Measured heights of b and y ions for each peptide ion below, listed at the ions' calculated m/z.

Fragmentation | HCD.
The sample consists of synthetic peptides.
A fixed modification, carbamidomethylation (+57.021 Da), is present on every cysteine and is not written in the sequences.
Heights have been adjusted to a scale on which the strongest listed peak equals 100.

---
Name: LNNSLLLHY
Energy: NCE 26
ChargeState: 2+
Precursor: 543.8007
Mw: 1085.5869
x: [182.08,228.13,319.14,342.18,429.21,430.24,432.22,453.26,487.26,542.29,545.31,655.38,658.39,745.42,768.46,859.47,905.52,973.51]
height: [6,61,36,12,11,3,26,5,9,5,44,4,33,39,2,100,2,44]
assignment: ["y1","b2","y2","b3","b4","y7²⁺","y3","b8²⁺","y8²⁺","b5","y4","b6","y5","y6","b7","y7","b8","y8"]

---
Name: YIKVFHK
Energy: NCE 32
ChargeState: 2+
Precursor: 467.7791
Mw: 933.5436
x: [147.11,277.15,284.17,329.71,386.25,394.73,431.24,504.32,530.31,651.39,658.40,771.49,788.45]
height: [36,12,28,9,8,5,26,8,38,2,100,16,11]
assignment: ["y1","b2","y2","y5²⁺","y6²⁺","b6²⁺","y3","b4","y4","b5","y5","y6","b6"]

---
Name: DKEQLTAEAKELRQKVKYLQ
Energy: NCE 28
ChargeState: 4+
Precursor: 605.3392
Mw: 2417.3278
x: [147.08,244.13,260.16,373.17,501.97,640.04,652.89,682.73,716.94,720.40,725.74,752.45,758.09,816.98,852.49,903.02]
height: [100,30,10,10,30,20,20,20,20,30,60,20,40,20,20,20]
assignment: ["y1","b2","y2","b3","y12³⁺","y16³⁺","y10²⁺","y17³⁺","y11²⁺","b18³⁺","y18³⁺","y12²⁺","b19³⁺","y13²⁺","y14²⁺","y15²⁺"]